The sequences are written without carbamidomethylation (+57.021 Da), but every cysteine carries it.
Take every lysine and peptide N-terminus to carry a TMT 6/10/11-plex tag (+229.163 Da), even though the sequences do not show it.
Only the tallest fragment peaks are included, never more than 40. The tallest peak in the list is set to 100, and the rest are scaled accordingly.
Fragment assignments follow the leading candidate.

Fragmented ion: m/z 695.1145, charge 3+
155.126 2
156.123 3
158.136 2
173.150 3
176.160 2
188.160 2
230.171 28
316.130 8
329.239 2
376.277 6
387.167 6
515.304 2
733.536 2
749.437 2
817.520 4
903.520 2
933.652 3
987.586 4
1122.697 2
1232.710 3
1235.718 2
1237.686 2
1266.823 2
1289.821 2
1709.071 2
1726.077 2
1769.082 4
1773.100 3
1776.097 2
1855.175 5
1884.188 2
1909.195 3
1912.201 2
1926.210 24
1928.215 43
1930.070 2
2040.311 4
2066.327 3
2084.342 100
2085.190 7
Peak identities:
230.171	tag ion
376.277	y(1)
733.536	y(2)
817.520	b(3)
933.652	y(4)
1266.823	y(7)
Top candidate: TKELGYTVKK
Reliability: fairly high
Modifications: only the fixed ones; Intensity explained: 15%; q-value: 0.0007; Measured neutral mass: 2082.322 Da; Residues the ladder does not order: T1-E3, L4-Y6, T7-V8

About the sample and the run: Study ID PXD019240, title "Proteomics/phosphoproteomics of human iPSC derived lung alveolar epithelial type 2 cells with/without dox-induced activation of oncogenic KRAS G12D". Source species: Homo sapiens. Recorded for this sample: strain: iPSC line with NKX2-1 GFP and SFTPC tdTomato reporters; material: iPSC-derived alveolar epithelial type 2 cells; genotype: doxycycline-inducible KRAS G12D in AAVS1; extract: whole proteome; tmt mix: doxycycline vs vehicle. Protein cleavage by trypsin. Which instrument? Q Exactive HF-X. Fragment peaks have been charge-reduced to 1+ wherever their charge could be determined.